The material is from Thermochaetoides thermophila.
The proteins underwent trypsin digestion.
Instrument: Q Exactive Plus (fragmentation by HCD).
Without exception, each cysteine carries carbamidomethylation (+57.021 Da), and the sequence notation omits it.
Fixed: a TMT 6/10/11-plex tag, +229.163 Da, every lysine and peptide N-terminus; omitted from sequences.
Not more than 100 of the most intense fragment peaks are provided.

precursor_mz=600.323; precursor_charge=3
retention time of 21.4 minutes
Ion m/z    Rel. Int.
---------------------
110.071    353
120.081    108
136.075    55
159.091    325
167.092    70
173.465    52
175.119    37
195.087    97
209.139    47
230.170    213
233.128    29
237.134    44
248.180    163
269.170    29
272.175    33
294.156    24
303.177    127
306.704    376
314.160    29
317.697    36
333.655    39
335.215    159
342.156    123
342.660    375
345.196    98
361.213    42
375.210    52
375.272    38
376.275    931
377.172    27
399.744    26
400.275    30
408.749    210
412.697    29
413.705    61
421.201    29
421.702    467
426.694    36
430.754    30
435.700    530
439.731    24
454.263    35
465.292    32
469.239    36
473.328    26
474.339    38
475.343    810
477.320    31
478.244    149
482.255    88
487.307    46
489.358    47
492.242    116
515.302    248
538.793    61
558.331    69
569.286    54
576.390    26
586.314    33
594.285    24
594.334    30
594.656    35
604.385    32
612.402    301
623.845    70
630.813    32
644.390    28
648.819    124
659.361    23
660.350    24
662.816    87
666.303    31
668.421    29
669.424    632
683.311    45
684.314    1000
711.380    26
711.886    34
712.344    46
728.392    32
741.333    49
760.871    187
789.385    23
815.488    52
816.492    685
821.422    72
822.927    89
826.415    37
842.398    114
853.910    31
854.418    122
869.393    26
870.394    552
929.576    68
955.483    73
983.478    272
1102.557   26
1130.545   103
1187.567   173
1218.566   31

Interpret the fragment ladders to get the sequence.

At charge 3+, a precursor m/z of 600.323 gives a neutral mass of 1797.947 Da.

We read the y series from the C-terminus, starting from water plus a proton (19.018):
y1 376.275: +357.257 = K(+229.16)
y2 475.343: +99.068 = V
y3 612.402: +137.059 = H
y4 669.424: +57.022 = G
y5 816.492: +147.068 = F
y6 929.576: +113.084 = L/I
From the last y ion to the whole peptide (MH+): 869.38 = a gap, left open

b ladder from the N-terminus, baseline proton = 1.007:
b1 345.196: +344.189 = D with the terminal +229.16
b2 482.255: +137.059 = H
b3 569.286: +87.031 = S
b4 684.314: +115.028 = D
b5 870.394: +186.080 = W
b6 983.478: +113.084 = L/I
b7 1130.545: +147.067 = F
b8 1187.567: +57.022 = G
Subtract the last b ion from the whole peptide (MH+, less water): 593.38 = a gap, left open

The peptide comes out as DHSDWIFGHVK, calculated mass 1797.957 Da. The masses do not tell L from I, so that choice is not read from the ladders.

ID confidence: 0.99
Peaks accounted for: 684.314 b4; 376.275 y1; 475.343 y2; 816.492 y5; 669.424 y4; 870.394 b5; 435.700 b5 2+; 306.704 y3 2+; 342.660 b4 2+; 110.071 immonium H; 159.091 immonium W; 612.402 y3; 983.478 b6; 230.170 intact tag; 408.749 y5 2+; 1187.567 b8; 335.215 y4 2+; 342.156 internal-FGH; 492.242 b6 2+; 842.398 a5; 120.081 immonium F; 1130.545 b7; 345.196 b1; 195.087 internal-GH; 482.255 b2; 662.816 b9 2+; 955.483 a6; 167.092 internal-GH-CO; 558.331 y7 2+; 929.576 y6; 569.286 b3; 209.139 internal-HV-CO; 712.344 b10 2+; 237.134 internal-HV; 333.655 b4-H2O 2+; 426.694 b5-H2O 2+; 454.263 a2; 465.292 y6 2+; 666.303 b4-H2O; 1102.557 a7; 294.156 internal-GHV; 594.285 b8 2+; 659.361 y9 2+